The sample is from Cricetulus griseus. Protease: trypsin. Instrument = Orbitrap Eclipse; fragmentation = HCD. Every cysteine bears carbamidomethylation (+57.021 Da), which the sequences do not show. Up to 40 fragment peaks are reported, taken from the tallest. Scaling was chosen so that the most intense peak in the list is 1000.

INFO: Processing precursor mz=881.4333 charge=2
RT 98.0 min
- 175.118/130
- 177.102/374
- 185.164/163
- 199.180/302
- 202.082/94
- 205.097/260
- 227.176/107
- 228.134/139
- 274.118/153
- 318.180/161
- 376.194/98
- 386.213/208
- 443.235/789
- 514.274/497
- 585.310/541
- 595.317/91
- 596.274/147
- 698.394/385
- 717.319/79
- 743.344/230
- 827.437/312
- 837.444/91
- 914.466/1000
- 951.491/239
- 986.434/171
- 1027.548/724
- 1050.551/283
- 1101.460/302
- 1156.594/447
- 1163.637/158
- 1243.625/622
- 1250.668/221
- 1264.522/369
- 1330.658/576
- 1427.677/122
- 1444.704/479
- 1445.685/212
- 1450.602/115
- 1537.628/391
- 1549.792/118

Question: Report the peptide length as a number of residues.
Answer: 17 residues.

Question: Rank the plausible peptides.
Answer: GFLNSSELSELAAGPNR (confidence 0.90)

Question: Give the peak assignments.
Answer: y1 (175.118); a2 (177.102); int. NS (202.082); b2 (205.097); int. LN (228.134); b3 (318.180); y3 (386.213); y4 (443.235); y5 (514.274); y6 (585.310); y7 (698.394); b7-H2O (717.319); y8 (827.437); y9 (914.466); y10 (1027.548); y11 (1156.594); y12 (1243.625); y13 (1330.658); y14-NH3 (1427.677); y14 (1444.704)
Probable second peptide in the scan: LISWYDNEFGYSNR [z=2] - b2 (227.176); y3 (376.194); y5 (596.274); y6 (743.344); y8 (986.434); y9 (1101.460); y10 (1264.522); y11 (1450.602); y12 (1537.628)